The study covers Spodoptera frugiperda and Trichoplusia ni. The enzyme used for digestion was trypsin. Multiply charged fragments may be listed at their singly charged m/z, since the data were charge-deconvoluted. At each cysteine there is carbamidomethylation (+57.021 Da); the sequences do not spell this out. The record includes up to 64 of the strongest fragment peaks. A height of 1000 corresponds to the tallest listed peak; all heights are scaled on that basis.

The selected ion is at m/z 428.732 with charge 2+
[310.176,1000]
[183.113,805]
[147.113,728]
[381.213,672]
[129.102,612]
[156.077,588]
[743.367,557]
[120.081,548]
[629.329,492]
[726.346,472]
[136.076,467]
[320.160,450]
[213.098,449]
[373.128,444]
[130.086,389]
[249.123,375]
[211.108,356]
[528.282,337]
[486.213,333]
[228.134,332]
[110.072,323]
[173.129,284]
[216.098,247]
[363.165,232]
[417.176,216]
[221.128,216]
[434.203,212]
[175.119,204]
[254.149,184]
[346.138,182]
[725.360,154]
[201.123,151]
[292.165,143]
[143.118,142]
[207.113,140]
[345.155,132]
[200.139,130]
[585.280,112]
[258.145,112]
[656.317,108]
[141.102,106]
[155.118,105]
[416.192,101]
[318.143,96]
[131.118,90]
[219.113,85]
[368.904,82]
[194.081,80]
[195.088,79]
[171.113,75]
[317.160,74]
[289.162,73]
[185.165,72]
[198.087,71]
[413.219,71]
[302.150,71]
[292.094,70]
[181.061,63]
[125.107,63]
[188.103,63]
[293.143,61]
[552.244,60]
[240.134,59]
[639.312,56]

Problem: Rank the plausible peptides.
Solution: LNTFAYK
Probability correct: 99%

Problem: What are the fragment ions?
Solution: 147.113 -> y(1) | 310.176 -> y(2) | 381.213 -> y(3) | 528.282 -> y(4) | 629.329 -> y(5) | 743.367 -> y(6) | 228.134 -> b(2) | 129.102 -> y(1)-H2O | 130.086 -> y(1)-NH3 | 292.165 -> y(2)-H2O | 725.360 -> y(6)-H2O | 726.346 -> y(6)-NH3 | 211.108 -> b(2)-NH3 | 200.139 -> a(2) | 188.103 -> internal NT-CO | 198.087 -> internal NT-H2O | 216.098 -> internal NT | 219.113 -> internal FA | 221.128 -> internal TF-CO | 249.123 -> internal TF | 302.150 -> internal TFA-H2O | 320.160 -> internal TFA | 345.155 -> internal NTF-H2O | 363.165 -> internal NTF | 434.203 -> internal NTFA | 120.081 -> imm F | 136.076 -> imm Y

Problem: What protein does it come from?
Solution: Large ribosomal subunit protein eL20 (RpL18A, Q8WQI7, Spodoptera frugiperda), residues 164 to 170; number of other genes with the same peptide: 1.

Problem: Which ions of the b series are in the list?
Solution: b2.

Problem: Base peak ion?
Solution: The m/z 310.176 peak is y(2), meaning the last 2 residues (YK), charge 1+.

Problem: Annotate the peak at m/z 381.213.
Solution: The ion observed at m/z 381.213 is y(3). It represents the last 3 residues (AYK), charge 1+.